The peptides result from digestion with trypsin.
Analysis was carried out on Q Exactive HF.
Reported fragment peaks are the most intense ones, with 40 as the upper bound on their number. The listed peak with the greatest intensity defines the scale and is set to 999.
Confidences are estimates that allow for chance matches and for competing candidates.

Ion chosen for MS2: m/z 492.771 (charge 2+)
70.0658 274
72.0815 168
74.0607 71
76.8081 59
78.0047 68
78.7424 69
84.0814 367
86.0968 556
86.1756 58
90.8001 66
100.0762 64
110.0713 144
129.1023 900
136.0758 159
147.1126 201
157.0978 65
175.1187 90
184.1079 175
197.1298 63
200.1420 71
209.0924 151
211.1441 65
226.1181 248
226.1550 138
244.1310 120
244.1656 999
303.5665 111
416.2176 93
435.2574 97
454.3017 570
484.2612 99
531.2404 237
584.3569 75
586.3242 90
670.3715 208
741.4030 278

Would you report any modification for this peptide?
No.

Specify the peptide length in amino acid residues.
The peptide is 9 residues long.

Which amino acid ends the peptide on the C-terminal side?
The residue is lysine (K).

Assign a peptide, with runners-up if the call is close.
  DKATDPLPK 0.99

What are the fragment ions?
ion	m/z
imm. P	70.0658
imm. T	74.0607
imm. K-NH3	84.0814
imm. L/I	86.0968
y1-H2O	129.1023
y1	147.1126
int PL	211.1441
b2-H2O	226.1181
y2-H2O	226.1550
b2	244.1310
y2	244.1656
b4	416.2176
y8 2+	435.2574
y4	454.3017
prec-NH3 2+	484.2612
b5	531.2404
y6	670.3715

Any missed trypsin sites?
Number missed: 1, directly after K2.

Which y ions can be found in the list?
y1, y2, y4, y6 and y8.

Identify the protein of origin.
Glycine amidinotransferase, mitochondrial (GATM, Q2HJ74), residues 54 to 62.